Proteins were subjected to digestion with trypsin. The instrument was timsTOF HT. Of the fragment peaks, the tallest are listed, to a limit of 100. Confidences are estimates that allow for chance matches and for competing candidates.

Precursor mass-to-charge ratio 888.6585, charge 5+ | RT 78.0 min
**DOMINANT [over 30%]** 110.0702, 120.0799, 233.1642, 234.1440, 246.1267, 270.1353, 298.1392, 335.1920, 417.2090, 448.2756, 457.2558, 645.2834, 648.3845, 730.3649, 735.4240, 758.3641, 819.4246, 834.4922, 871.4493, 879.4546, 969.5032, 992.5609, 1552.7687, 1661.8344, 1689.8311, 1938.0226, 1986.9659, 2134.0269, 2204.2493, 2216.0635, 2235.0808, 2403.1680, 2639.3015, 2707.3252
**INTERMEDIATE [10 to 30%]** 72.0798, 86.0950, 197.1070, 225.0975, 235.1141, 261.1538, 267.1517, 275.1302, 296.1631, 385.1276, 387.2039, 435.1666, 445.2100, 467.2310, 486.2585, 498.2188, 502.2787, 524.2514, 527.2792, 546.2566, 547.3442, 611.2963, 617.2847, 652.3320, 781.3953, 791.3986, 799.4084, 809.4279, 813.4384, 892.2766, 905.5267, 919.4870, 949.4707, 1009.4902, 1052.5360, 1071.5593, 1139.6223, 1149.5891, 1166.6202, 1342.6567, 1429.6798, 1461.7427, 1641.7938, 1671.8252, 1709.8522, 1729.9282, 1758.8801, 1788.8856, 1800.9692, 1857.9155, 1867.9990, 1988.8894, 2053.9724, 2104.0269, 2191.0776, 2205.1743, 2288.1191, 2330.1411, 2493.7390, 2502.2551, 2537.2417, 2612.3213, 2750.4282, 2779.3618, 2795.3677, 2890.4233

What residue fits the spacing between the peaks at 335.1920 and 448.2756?
Gap 113.0836: leucine or isoleucine (L/I), residue mass 113.0841.

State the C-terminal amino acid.
That is lysine (K).

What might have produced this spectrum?
* FLSHC[Carbamidomethyl]LLVTLAC[Carbamidomethyl]HHPAEFTPAVHASLDKFFSAVSTVLTSK (near certain, 99%)

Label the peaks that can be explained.
imm. V = 72.0798, imm. L/I = 86.0950, imm. H = 110.0702, imm. F = 120.0799, int. SH = 225.0975, a2 = 233.1642, y2 = 234.1440, int. PAE = 298.1392, y3 = 335.1920, int. SHC[Carbamidomethyl] = 385.1276, int. C[Carbamidomethyl]LL = 387.2039, int. FTPA = 417.2090, int. PAEF = 445.2100, y4 = 448.2756, b9-H2O++ = 527.2792, int. PAEFT = 546.2566, y5 = 547.3442, a5 = 617.2847, b5 = 645.2834, y6 = 648.3845, a6 = 730.3649, y7 = 735.4240, b6 = 758.3641, y15-NH3++ = 813.4384, y8 = 834.4922, b7 = 871.4493, y9 = 905.5267, y10 = 992.5609, b9 = 1071.5593, y11 = 1139.6223, b13 = 1552.7687, a14 = 1661.8344, b14-H2O = 1671.8252, b14 = 1689.8311, y16 = 1729.9282, b31-H2O++ = 1758.8801, y17 = 1800.9692, b16 = 1857.9155, y18 = 1938.0226, b17 = 1986.9659, b18 = 2134.0269, y21 = 2205.1743, b19 = 2235.0808, b21 = 2403.1680, b22 = 2502.2551, b23 = 2639.3015, y26 = 2750.4282, b25-H2O = 2779.3618

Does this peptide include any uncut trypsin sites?
Number missed: 1, directly after K28.

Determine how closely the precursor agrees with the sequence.
m/z calculated: 888.6594. Resulting error: -1.0 ppm.